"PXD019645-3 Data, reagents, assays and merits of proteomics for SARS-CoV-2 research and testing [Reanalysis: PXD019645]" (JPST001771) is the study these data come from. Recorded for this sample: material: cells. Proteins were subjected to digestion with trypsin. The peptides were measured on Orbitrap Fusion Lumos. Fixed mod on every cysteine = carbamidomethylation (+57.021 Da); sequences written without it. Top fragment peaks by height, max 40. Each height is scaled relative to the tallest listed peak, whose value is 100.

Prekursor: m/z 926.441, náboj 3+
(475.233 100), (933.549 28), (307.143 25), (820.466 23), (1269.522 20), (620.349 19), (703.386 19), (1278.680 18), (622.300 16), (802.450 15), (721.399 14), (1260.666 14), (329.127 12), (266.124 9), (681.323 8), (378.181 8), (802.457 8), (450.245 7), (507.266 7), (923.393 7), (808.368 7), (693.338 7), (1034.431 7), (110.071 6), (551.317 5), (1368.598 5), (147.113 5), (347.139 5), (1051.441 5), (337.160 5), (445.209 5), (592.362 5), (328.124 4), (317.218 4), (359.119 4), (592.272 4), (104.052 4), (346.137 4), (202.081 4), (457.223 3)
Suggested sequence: HQALGITVLGSNSMVSMQDDAFPACK [almost certain]
Formula: C117H189N33O39S3
Calculated mass: 2776.2983 Da
Bonds covered: 20 of 25
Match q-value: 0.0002
Residues the ladder does not order: H1-Q2, G10-S13, S16-M17
Peaks accounted for: [(104.05, "Imm-M"), (110.07, "Imm-H"), (147.11, "y1"), (202.08, "int. SN"), (266.12, "b2"), (307.14, "y2"), (329.13, "int. PAC"), (337.16, "b3"), (346.14, "int. GSNS"), (347.14, "int. SMQ"), (359.12, "int. QDD"), (378.18, "y3"), (450.25, "b4"), (457.22, "y4-H2O"), (475.23, "y4"), (507.27, "b5"), (620.35, "b6"), (622.30, "y5"), (693.34, "y6"), (703.39, "b7-H2O"), (721.40, "b7"), (802.46, "b8-H2O"), (808.37, "y7"), (820.47, "b8"), (923.39, "y8"), (933.55, "b9"), (1034.43, "y9-NH3"), (1051.44, "y9"), (1260.67, "b13-H2O"), (1269.52, "y11"), (1278.68, "b13"), (1368.60, "y12")]